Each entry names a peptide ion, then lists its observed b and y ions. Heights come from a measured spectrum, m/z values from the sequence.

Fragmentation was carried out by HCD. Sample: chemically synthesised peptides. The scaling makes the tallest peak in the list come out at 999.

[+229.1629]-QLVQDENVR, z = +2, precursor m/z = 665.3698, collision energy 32
175.12 639 y1
274.19 50 y2
358.23 599 b1
388.23 260 y3
471.31 440 b2
517.27 999 y4
570.38 500 b3
632.30 110 y5
698.44 270 b4
760.36 210 y6
813.47 919 b5
859.43 340 y7
942.51 270 b6
972.51 490 y8
1056.55 400 b7
1155.62 210 b8

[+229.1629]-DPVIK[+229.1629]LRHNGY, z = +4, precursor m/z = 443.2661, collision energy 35
182.08 390 y1
239.10 70 y2
345.20 999 b1
427.62 230 b7(3+)
442.25 410 b2
473.31 330 b8(3+)
475.96 70 y10(3+)
506.33 170 b5(2+)
511.32 260 b9(3+)
530.33 260 b10(3+)
541.32 350 b3
558.83 250 y7(2+)
562.88 50 b6(2+)
615.37 280 y8(2+)
640.93 150 b7(2+)
646.31 30 y5
664.90 50 y9(2+)
759.39 40 y6

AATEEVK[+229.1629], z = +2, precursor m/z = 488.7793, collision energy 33
143.08 190 b2
244.13 170 b3
376.28 999 y1
475.34 849 y2
502.21 40 b5
604.39 959 y3
733.43 340 y4
834.48 140 y5

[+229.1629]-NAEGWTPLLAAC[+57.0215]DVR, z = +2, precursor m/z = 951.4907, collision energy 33
175.12 160 y1
274.19 999 y2
344.21 210 b1
389.21 30 y3
415.25 160 b2
544.29 250 b3
549.24 20 y4
601.31 120 b4
620.28 40 y5
691.32 60 y6
787.39 150 b5
804.40 30 y7
888.44 220 b6
917.49 10 y8
1014.54 180 y9
1098.58 50 b8
1115.59 60 y10
1211.66 40 b9
1282.70 20 b10
1301.67 20 y11
1353.74 10 b11
1358.69 80 y12
1487.73 30 y13
1558.77 20 y14
1628.79 40 b13

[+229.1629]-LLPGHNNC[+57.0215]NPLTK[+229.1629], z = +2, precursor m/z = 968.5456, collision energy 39
343.25 999 b1
376.28 260 y1
456.34 729 b2
477.32 230 y2
590.41 40 y3
610.41 80 b4
625.32 50 b9(2+)
663.84 40 y9(2+)
687.46 529 y4
740.88 130 y11(2+)
747.47 70 b5
797.42 40 y12(2+)
801.50 90 y5
861.51 50 b6
961.53 60 y6
1075.58 70 y7
1189.62 110 y8
1249.63 40 b9
1480.75 100 y11

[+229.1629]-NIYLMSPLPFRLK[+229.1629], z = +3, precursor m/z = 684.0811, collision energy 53
344.21 999 b1
376.28 290 y1
445.29 20 y5(2+)
457.30 699 b2
489.36 200 y2
550.36 10 y7(2+)
593.88 10 y8(2+)
620.36 609 b3
733.44 320 b4
864.49 70 b5
889.58 40 y5
951.52 20 b6
1099.72 20 y7
1186.75 10 y8
1317.79 10 y9